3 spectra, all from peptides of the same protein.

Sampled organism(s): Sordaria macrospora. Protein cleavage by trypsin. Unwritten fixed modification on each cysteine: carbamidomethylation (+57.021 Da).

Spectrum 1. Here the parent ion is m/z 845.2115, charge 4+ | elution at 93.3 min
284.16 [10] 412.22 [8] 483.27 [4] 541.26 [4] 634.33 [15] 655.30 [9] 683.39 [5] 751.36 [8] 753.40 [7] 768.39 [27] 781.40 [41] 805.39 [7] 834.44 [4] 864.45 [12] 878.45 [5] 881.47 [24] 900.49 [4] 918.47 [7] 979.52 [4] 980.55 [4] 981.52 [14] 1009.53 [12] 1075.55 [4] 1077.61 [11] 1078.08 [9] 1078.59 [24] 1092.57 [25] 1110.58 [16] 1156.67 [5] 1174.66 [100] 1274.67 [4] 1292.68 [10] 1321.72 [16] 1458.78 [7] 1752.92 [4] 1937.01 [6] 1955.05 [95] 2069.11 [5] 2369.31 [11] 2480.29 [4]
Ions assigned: y5 at 483.27 | y7 at 683.39 | y10 at 980.55 | y11 at 1077.61 | y12 at 1174.66 | y13 at 1321.72 | y14 at 1458.78 | y20 at 1955.05 | y22(2+) at 1078.08 | y24 at 2369.31 | b5 at 541.26 | b6 at 655.30 | b7 at 768.39 | b8 at 881.47 | b9 at 1009.53 | b10 at 1110.58 | b7-NH3 at 751.36 | b8-NH3 at 864.45 | b10-H2O at 1092.57 | b12-H2O at 1292.68
Candidate sequences:
#1 NPDTLNLLQTISLPGAASLHFPPPTVSLAHAGK (high)

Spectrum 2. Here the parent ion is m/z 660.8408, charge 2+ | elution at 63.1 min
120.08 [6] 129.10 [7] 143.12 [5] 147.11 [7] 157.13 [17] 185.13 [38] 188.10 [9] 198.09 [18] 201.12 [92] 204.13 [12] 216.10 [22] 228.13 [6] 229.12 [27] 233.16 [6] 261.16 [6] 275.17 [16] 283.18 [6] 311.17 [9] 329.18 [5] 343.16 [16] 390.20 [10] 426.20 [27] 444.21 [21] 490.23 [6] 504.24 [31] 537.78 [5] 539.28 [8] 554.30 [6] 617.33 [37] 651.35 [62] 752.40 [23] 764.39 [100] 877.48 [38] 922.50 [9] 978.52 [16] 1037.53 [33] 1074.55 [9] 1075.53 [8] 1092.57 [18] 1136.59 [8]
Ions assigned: y1 at 147.11 | y2 at 204.13 | y3 at 275.17 | y4 at 390.20 | y5 at 504.24 | y6 at 617.33 | y7 at 764.39 | y8 at 877.48 | y9 at 978.52 | y10 at 1092.57 | b2 at 229.12 | b3 at 343.16 | b4 at 444.21 | y1-H2O at 129.10 | y10-H2O at 1074.55 | y10-NH3 at 1075.53 | y10-H2O(2+) at 537.78 | b4-H2O at 426.20 | b5-H2O at 539.28 | a2 at 201.12 | int NT-CO at 188.10 | int NT-H2O at 198.09 | int NT at 216.10 | int IN at 228.13 | int LF-CO at 233.16 | int LF at 261.16 | int INT-H2O at 311.17 | int INT at 329.18 | int FIND at 490.23 | imm. F at 120.08
Candidate sequences:
#1 DINTLFINDAGK (high)
Further peaks fit a co-eluting peptide: IAVNGITPPFYK, charge 2, m/z 660.37; its peaks: b2 at 185.13 | y4 at 554.30 | y5 at 651.35 | y6 at 752.40 | y8 at 922.50

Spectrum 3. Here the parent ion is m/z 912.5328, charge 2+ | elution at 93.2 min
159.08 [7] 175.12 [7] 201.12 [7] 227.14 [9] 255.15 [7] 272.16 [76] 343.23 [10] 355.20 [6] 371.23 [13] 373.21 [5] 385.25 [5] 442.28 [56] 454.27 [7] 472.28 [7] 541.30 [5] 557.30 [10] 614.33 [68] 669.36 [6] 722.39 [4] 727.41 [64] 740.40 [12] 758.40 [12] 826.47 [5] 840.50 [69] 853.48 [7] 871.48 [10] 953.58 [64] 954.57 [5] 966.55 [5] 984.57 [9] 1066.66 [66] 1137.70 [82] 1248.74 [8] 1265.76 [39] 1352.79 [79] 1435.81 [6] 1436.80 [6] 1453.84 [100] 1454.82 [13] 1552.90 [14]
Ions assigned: y1 at 175.12 | y3 at 385.25 | y4 at 442.28 | y5 at 557.30 | y6 at 614.33 | y7 at 727.41 | y8 at 840.50 | y9 at 953.58 | y10 at 1066.66 | y11 at 1137.70 | y12 at 1265.76 | y13 at 1352.79 | y14 at 1453.84 | b2 at 159.08 | b3 at 272.16 | b4 at 371.23 | b5 at 472.28 | b8 at 758.40 | b9 at 871.48 | b10 at 984.57 | b16 at 1552.90 | y2-NH3 at 255.15 | b5-H2O at 454.27 | b6-H2O at 541.30 | b7-H2O at 669.36 | b8-H2O at 740.40 | b9-H2O at 853.48 | b10-H2O at 966.55 | a4 at 343.23 | int VT at 201.12
Candidate sequences:
#1 TGLVTSQALLLLGDGLPR (high)

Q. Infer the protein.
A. CNH domain-containing protein (SMACR_02300, A0A8S9A1D7).

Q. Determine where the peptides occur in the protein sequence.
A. DINTLFINDAGK (303-314), NPDTLNLLQTISLPGAASLHFPPPTVSLAHAGK (352-384), TGLVTSQALLLLGDGLPR (1027-1044).

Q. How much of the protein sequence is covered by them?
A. 63 of 1154 amino acid residues (5%).